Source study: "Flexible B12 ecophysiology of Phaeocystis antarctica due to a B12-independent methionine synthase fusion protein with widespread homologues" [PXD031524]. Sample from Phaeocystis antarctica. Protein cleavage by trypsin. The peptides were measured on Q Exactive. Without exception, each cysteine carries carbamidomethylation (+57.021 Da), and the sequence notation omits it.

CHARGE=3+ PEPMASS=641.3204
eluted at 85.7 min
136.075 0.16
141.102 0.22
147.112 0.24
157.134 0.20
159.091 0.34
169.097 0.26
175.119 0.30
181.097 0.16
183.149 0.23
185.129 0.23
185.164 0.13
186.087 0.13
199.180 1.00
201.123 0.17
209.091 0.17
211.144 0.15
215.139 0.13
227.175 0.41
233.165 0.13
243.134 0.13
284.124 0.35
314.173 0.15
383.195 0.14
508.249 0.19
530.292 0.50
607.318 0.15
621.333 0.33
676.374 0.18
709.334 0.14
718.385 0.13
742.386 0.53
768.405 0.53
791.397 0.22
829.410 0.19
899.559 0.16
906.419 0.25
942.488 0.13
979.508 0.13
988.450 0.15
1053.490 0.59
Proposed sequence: EPPAWQPPTEALSNAWK
Estimated confidence: low
Assigned peaks: y1 at 147.11, immonium W at 159.09, b2-18 at 209.09, y11^2 at 607.32, b6 at 709.33, y6 at 718.39, y14-17^2 at 791.40